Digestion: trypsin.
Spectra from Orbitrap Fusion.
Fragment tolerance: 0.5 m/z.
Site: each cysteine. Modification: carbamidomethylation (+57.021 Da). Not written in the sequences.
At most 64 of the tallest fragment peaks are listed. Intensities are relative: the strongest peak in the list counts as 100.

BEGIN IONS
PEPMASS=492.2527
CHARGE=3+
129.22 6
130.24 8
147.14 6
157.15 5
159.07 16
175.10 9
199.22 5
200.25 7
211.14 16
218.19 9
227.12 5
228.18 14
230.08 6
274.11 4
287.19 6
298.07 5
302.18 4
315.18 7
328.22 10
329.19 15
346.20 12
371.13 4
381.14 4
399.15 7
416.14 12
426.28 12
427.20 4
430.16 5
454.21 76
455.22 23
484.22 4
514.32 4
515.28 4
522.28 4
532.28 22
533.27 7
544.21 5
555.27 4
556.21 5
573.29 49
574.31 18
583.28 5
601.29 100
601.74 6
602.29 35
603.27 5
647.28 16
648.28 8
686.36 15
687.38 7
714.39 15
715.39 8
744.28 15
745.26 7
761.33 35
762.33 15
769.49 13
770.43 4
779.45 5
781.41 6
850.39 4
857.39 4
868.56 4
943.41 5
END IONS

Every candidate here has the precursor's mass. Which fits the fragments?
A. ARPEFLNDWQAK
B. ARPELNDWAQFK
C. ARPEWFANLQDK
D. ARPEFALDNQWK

Which one? A, ARPEFLNDWQAK. Matches (b and y ions) = 12 for A, 5 for B, 4 for C and 4 for D.

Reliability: confident
Ions assigned:
b5 601.29
b4 454.21
a5 573.29
y6 761.33
b4 isotope 455.22
y4 532.28
y5 647.28
imm(W) 159.07
b2-NH3 211.14
y3-NH3 329.19
b6 714.39
y6 isotope 762.33
y6-NH3 744.28
b2 228.18
a4 426.28
y3 346.20
y3-H2O 328.22
y2 218.19
b6 isotope 715.39
y5 isotope 648.28
y6-NH3 isotope 745.26
y4 isotope 533.27
y1 147.14
b5-H2O 583.28
b8 943.41
y6^2+ 381.14
y7-NH3 857.39